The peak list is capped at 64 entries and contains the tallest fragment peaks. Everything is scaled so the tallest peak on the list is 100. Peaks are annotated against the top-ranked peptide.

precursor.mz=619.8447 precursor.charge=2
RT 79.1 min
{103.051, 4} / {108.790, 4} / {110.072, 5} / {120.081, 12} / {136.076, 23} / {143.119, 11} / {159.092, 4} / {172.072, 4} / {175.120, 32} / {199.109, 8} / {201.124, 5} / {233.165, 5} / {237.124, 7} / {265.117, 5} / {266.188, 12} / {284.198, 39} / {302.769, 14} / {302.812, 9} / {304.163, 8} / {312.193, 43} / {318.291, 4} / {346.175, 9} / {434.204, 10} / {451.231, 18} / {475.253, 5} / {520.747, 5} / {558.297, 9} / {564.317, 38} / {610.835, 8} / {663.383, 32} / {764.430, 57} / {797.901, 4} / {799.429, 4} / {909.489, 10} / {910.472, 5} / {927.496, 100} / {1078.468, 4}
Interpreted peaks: [(175.120, "y1"), (304.163, "y2"), (451.231, "y3"), (564.317, "y4"), (663.383, "y5"), (764.430, "y6"), (927.496, "y7"), (199.109, "b2"), (312.193, "b3"), (475.253, "b4"), (434.204, "y3-NH3"), (909.489, "y7-H2O"), (910.472, "y7-NH3"), (558.297, "b5-H2O"), (284.198, "a3"), (610.835, "p-H2O(2+)"), (201.124, "internal-TV"), (237.124, "internal-YT-CO"), (265.117, "internal-YT"), (120.081, "F immonium"), (136.076, "Y immonium")]
Candidate: [+27.9949]-LGIYTVLFER
Confidence: probable
Chemical formula: C59H91N13O16 | Monoisotopic mass: 1237.6707 Da | Error: +3.4 ppm | Share of listed intensity explained: 82% | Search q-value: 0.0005 | Stretches of unproven order: L1-G2

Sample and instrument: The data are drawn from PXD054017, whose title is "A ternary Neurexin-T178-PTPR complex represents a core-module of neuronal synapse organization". The study's record names Mus musculus and Rattus norvegicus. Digestion: trypsin. MS2 fragmentation method: HCD.